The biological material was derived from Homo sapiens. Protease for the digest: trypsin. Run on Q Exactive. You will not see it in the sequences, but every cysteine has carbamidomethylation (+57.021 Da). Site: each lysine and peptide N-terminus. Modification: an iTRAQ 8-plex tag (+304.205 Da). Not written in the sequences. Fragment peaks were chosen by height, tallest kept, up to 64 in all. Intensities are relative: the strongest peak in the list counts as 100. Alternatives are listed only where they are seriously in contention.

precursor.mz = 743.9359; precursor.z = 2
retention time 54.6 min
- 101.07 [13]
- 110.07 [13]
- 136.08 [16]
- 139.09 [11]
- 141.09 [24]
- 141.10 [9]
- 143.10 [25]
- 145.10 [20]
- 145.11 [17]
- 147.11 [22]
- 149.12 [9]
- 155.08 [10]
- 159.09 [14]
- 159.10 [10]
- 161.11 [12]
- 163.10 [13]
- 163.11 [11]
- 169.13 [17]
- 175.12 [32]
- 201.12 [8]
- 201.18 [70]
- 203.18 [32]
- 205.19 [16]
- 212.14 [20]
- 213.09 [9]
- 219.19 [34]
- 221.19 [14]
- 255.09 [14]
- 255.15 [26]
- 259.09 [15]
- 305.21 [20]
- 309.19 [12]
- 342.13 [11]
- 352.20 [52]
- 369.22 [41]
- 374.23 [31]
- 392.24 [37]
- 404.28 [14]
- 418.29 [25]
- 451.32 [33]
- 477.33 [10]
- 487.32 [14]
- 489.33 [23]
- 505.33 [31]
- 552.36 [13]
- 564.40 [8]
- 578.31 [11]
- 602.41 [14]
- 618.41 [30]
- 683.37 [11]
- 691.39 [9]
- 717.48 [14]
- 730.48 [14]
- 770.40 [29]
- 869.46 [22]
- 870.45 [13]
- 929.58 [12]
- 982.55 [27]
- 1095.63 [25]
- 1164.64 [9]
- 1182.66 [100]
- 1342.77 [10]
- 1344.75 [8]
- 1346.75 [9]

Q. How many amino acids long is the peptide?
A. Residue count: 10.

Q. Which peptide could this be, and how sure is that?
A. SLLVSWQPPR 0.99

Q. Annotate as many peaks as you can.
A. 101.07 immonium Q | 159.09 immonium W | 175.12 y1 | 255.15 y2-NH3 | 305.21 whole tag | 352.20 y3-NH3 | 369.22 y3 | 392.24 b1 | 477.33 a2 | 487.32 b2-H2O | 505.33 b2 | 618.41 b3 | 683.37 y5 | 717.48 b4 | 770.40 y6 | 869.46 y7 | 982.55 y8 | 1095.63 y9

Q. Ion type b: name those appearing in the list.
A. b1, b2, b3 and b4.